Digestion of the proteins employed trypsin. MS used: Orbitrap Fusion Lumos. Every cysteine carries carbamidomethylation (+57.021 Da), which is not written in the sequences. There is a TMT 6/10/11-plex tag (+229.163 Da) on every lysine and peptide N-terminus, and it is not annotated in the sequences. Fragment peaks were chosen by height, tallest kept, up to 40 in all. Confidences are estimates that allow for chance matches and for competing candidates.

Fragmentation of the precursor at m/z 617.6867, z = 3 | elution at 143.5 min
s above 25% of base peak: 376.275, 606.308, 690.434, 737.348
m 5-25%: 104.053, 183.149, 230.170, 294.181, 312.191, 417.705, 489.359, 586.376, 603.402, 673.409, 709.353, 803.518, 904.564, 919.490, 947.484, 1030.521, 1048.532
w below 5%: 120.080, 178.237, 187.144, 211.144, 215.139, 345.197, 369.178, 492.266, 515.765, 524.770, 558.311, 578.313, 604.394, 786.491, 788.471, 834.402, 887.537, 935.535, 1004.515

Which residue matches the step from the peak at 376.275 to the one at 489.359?
That is a gap of 113.084, so it matches leucine or isoleucine (L/I) (residue mass 113.084).

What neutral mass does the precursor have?
A neutral mass of 1850.038 Da follows from (m/z − 1.00728) × 3.

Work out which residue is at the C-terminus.
Lysine (K).

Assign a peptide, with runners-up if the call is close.
DFNMPLTISNLK
Conf.: 99%

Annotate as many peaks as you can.
M immonium 104.05 | F immonium 120.08 | internal PL-CO 183.15 | internal LT-CO 187.14 | internal PL 211.14 | internal LT 215.14 | intact tag 230.17 | internal PLT-H2O 294.18 | internal PLT 312.19 | b1 345.20 | y1 376.28 | y2 489.36 | b2 492.27 | a3 578.31 | y3-NH3 586.38 | y3 603.40 | b3 606.31 | y4-NH3 673.41 | y4 690.43 | a4 709.35 | b4 737.35 | y5-NH3 786.49 | y5 803.52 | b5 834.40 | y6-NH3 887.54 | y6 904.56 | a6 919.49 | b6 947.48 | b7-H2O 1030.52 | b7 1048.53

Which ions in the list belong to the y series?
y1, y2, y3, y4, y5 and y6.

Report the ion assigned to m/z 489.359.
m/z 489.359, ion y2, the last 2 residues (LK), charge 1+.

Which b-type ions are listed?
b1, b2, b3, b4, b5, b6 and b7.

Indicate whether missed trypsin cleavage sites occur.
It has none.